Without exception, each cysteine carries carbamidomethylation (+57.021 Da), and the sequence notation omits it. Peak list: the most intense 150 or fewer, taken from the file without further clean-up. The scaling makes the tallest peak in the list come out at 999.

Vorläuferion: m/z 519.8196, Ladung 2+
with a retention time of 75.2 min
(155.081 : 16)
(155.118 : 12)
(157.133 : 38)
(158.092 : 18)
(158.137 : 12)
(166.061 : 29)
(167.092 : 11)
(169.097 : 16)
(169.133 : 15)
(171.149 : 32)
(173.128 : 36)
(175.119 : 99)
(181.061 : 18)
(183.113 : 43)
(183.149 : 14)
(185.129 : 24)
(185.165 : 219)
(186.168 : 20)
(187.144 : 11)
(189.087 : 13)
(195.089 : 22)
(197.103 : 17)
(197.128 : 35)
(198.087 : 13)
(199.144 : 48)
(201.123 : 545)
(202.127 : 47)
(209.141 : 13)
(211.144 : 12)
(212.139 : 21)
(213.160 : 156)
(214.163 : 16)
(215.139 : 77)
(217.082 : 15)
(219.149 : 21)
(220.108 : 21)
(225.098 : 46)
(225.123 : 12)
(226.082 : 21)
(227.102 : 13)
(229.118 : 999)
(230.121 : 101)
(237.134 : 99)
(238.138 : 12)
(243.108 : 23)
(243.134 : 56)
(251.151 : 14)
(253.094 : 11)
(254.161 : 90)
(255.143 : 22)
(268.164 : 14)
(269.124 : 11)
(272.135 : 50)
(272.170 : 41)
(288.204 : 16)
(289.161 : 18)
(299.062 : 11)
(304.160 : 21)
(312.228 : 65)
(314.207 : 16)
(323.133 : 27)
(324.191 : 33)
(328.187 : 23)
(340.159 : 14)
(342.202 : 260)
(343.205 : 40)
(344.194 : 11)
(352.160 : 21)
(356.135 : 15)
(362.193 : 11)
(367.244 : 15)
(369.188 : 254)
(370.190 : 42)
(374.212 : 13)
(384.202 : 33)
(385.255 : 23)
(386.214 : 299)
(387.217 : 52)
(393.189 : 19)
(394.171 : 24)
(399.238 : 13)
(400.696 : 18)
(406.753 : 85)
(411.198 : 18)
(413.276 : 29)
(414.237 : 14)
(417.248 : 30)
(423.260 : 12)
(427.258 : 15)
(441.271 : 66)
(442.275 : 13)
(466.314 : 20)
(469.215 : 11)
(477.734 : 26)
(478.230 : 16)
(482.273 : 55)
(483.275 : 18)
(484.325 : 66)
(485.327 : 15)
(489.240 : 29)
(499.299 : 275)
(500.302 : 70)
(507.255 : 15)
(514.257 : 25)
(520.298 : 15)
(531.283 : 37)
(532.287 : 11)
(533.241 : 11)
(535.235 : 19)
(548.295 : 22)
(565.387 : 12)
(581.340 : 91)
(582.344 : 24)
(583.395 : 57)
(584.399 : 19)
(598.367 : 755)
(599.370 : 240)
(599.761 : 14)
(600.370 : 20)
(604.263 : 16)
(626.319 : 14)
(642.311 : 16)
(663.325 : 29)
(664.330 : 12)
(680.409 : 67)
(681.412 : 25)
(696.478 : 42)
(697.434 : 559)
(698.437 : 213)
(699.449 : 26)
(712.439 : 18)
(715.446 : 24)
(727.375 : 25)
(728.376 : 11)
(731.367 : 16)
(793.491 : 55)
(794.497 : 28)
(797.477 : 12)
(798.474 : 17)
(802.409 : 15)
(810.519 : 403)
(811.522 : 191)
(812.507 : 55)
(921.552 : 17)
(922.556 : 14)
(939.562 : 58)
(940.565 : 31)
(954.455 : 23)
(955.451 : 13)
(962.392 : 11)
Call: VEIVVIPRN (0.99)
Elemental formula: C47H83N13O13; Theoretical neutral mass: 1037.6233 Da; Error: +1.3 ppm; Explained intensity: 76%; From protein: OmpA domain protein (SPO3576, Q5LMI7); Measured neutral mass: 1037.625 Da
Peak assignments: {"229.118": "b2", "598.367": "y5", "697.434": "y6", "201.123": "a2", "810.519": "y7", "386.214": "y3", "499.299": "y4", "342.202": "b3", "369.188": "y3-NH3", "599.370": "y5 isotope", "185.165": "internal IV-CO", "698.437": "y6 isotope", "811.522": "y7 isotope", "213.160": "internal IV", "230.121": "b2 isotope", "581.340": "y5-NH3", "254.161": "internal PR", "215.139": "internal EI-CO", "500.302": "y4 isotope", "680.409": "y6-NH3", "441.271": "b4", "312.228": "internal IVV", "939.562": "y8", "243.134": "internal EI", "793.491": "y7-NH3", "482.273": "y4-NH3", "387.217": "y3 isotope", "272.135": "y2-NH3", "199.144": "internal VV", "202.127": "a2 isotope", "370.190": "y3-NH3 isotope", "343.205": "b3 isotope", "324.191": "b3-H2O", "171.149": "internal VV-CO", "940.565": "y8 isotope", "413.276": "a4", "794.497": "y7-NH3 isotope", "681.412": "y6-NH3 isotope", "582.344": "y5-NH3 isotope", "466.314": "internal VIPR", "600.370": "y5 2nd isotope", "186.168": "internal IV-CO isotope", "289.161": "y2", "483.275": "y4-NH3 isotope", "921.552": "y8-H2O", "314.207": "a3", "214.163": "internal IV isotope", "367.244": "internal IPR", "922.556": "y8-H2O isotope", "183.149": "internal IP-CO", "442.275": "b4 isotope", "423.260": "b4-H2O", "211.144": "internal IP", "225.123": "internal EI-H2O"}

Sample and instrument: The study covers Alteromonas macleodii and Ruegeria pomeroyi DSS-3. Conditions of this sample: strain: DSS-3; material: cells; medium: glucose + acetate. Protease for the digest: trypsin. Acquired on Orbitrap Fusion.